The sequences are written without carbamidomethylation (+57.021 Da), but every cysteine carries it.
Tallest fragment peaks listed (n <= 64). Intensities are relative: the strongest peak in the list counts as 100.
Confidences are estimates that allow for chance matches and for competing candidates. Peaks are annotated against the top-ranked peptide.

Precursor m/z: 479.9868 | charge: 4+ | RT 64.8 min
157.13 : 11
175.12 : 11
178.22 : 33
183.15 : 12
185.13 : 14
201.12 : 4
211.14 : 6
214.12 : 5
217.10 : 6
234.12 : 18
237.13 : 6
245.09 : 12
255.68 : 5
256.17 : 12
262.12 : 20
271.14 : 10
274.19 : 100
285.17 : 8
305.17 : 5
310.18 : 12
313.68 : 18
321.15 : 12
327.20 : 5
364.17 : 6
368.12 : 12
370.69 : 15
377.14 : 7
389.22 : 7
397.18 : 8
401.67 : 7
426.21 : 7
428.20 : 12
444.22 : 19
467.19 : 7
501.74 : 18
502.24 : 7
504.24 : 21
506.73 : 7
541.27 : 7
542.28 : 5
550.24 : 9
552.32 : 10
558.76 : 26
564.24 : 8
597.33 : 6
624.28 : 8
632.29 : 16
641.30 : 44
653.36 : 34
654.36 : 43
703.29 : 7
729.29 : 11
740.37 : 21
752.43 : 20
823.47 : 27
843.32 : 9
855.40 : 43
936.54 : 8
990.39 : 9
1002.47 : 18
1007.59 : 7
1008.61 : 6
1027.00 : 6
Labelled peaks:
175.12	y1 +R
274.19	y2 +V
389.22	y3 +D
504.24	y4 +D
641.30	y5 +H
321.15	y5^2
740.37	y6 +V
370.69	y6^2
855.40	y7 +D
428.20	y7^2
1002.47	y8 +F
501.74	y8^2
558.76	y9^2 +N
632.29	y10^2 +F
444.22	b4
541.27	b5 +P
271.14	b5^2
654.36	b6 +L
550.24	y9-NH3^2
426.21	b4-H2O
183.15	internal-PL-CO
211.14	internal-PL
234.12	internal-FN-CO
237.13	internal-VH
262.12	internal-FN
368.12	internal-HDD
377.14	internal-NFD
467.19	internal-DVHD
Candidate: GK[GG]SGPLFNFDVHDDVR
Probability: 99%
Other contenders: none close
Modifications: a diglycine remnant of ubiquitin on K2 | Theoretical neutral mass: 1915.9177 Da | Precursor error: +0.2 ppm | Intensity explained: 60% | Bond coverage: 12 of 15 | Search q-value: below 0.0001 | Measured neutral mass: 1915.918 Da

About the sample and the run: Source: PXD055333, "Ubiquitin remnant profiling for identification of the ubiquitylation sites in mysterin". organism=Homo sapiens. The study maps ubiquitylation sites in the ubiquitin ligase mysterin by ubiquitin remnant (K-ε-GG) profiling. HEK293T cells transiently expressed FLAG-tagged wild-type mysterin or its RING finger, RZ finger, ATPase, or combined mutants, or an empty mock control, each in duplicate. The enzyme used for digestion was trypsin. Fragmentation: HCD; instrument: Orbitrap Fusion Lumos.